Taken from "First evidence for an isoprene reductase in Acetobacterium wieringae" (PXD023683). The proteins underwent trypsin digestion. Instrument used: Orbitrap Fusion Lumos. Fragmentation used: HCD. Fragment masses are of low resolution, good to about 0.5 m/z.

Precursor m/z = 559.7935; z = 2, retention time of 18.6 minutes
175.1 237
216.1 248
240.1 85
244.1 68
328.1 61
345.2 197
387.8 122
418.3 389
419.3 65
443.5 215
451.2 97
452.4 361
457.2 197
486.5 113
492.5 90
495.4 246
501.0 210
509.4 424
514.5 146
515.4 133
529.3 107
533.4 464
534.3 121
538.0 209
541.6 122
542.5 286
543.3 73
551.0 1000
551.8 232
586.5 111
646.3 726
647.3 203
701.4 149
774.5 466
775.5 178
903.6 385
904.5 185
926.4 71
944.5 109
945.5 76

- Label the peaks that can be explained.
  175.1 → y1
418.3 → y3
533.4 → y4
646.3 → y5
774.5 → y6
387.8 → y6²⁺
903.6 → y7
452.4 → y7²⁺
509.4 → y8²⁺
216.1 → b2
345.2 → b3
586.5 → b5
701.4 → b6
944.5 → b8
443.5 → y7-H2O²⁺
328.1 → b3-NH3
926.4 → b8-H2O
551.0 → parent-H2O²⁺
419.3 → y3+i
534.3 → y4+i
647.3 → y5+i
775.5 → y6+i
904.5 → y7+i
945.5 → b8+i

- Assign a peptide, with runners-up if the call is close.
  {"TNEKLDKDR": 0.99}

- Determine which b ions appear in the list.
  b2, b3, b5, b6 and b8.

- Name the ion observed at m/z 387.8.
  m/z 387.8 = y6²⁺; the last 6 residues (KLDKDR), charge 2+.

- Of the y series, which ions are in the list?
  y1, y3, y4, y5, y6, y7 and y8.

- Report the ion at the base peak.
  The ion parent-H2O²⁺ accounts for m/z 551.0: the whole peptide after loss of water.